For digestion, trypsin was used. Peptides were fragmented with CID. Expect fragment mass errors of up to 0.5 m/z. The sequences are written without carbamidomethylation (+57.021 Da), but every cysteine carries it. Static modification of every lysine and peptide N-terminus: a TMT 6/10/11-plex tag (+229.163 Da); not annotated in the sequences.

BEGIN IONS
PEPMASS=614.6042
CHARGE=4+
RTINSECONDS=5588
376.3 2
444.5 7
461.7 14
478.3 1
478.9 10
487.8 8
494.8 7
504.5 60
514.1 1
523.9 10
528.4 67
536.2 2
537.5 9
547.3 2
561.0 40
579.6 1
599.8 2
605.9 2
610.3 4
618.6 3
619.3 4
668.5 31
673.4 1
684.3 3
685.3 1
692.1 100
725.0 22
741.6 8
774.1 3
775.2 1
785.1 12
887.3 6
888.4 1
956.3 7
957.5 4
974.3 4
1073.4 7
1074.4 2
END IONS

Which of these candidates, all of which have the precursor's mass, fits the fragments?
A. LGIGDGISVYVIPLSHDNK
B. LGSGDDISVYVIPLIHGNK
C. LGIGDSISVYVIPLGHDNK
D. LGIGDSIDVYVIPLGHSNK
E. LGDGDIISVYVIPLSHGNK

B

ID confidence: high
Annotated peaks: 461.7 (y10 3+); 504.5 (y7 2+); 523.9 (y12 3+); 528.4 (b9-H2O 2+); 537.5 (b9 2+); 561.0 (y8 2+); 618.6 (b10 2+); 668.5 (b11 2+); 684.3 (y4); 685.3 (y4 isotope); 692.1 (y10 2+); 725.0 (b12 2+); 741.6 (y11 2+); 774.1 (b6); 775.2 (b6 isotope); 785.1 (y12 2+); 887.3 (b7); 888.4 (b7 isotope); 974.3 (b8); 1073.4 (b9); 1074.4 (b9 isotope)